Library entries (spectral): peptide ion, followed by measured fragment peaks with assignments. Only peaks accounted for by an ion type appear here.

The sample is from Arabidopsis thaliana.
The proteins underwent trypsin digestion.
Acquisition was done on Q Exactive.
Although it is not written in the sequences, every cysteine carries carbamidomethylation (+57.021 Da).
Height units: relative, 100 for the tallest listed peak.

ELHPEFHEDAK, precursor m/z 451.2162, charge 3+
120.081 / 32 imm F
129.103 / 100 y_1-H2O
130.087 / 60 y_1-NH3
147.114 / 55 y_1
199.108 / 11 internal PE-CO
200.140 / 26 y_2-H2O
201.125 / 8 y_2-NH3
215.140 / 80 a_2
218.151 / 76 y_2
227.103 / 23 internal PE
235.119 / 9 internal HP
243.135 / 20 b_2
251.150 / 12 internal LH
267.108 / 8 internal HE
285.136 / 11 internal FH
362.183 / 44 b_3-H2O
380.193 / 19 b_3
382.137 / 21 internal HED
414.179 / 7 internal EFH
444.214 / 8 y_4-H2O
462.223 / 10 y_4
486.726 / 21 y_8(2+)
529.204 / 9 internal FHED
558.742 / 9 b_9-H2O(2+)
588.286 / 11 b_5-H2O
599.278 / 21 y_5
735.351 / 8 b_6-H2O
746.349 / 30 y_6
755.305 / 44 internal PEFHED
875.381 / 20 y_7
Confidence in the match: almost certain